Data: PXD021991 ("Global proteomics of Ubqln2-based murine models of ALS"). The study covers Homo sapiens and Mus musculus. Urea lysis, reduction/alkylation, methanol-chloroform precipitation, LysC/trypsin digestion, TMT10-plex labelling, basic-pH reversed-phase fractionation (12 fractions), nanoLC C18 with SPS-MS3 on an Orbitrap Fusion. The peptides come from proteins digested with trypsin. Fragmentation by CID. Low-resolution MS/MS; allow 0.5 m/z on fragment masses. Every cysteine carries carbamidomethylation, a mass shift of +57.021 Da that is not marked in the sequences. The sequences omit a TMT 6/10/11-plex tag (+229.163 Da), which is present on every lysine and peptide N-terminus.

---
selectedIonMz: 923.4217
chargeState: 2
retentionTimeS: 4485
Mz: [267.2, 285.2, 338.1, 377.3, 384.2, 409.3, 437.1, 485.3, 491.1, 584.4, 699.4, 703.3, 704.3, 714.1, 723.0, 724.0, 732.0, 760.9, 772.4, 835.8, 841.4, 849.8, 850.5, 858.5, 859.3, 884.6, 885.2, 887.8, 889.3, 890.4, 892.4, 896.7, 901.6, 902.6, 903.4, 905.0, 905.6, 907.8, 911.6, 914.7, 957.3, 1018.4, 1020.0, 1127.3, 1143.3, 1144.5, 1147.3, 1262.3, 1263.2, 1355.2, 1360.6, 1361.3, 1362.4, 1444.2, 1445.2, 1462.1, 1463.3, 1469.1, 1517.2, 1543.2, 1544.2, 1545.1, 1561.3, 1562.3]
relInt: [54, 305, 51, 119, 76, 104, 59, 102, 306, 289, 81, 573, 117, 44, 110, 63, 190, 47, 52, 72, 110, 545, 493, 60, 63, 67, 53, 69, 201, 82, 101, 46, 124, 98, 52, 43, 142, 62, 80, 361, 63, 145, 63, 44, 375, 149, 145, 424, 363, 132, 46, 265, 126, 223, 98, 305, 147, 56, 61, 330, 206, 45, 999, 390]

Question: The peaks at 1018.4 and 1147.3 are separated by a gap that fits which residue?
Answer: A gap of 128.9 fits glutamate (E), residue mass 129.0.

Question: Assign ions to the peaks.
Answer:
267.2 → y2-H2O
285.2 → y2
377.3 → b1
384.2 → y3
485.3 → y4
491.1 → b2
584.4 → y5
699.4 → y6
703.3 → b4
704.3 → b4 13C
849.8 → b13²⁺
889.3 → b6
890.4 → b6 13C
914.7 → prec-H2O²⁺
957.3 → y8
1018.4 → b7
1143.3 → y10
1147.3 → b8
1262.3 → b9
1263.2 → b9 13C
1355.2 → y12
1361.3 → b10
1362.4 → b10 13C

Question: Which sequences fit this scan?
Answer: FNPDGEEEDVTVHE, secure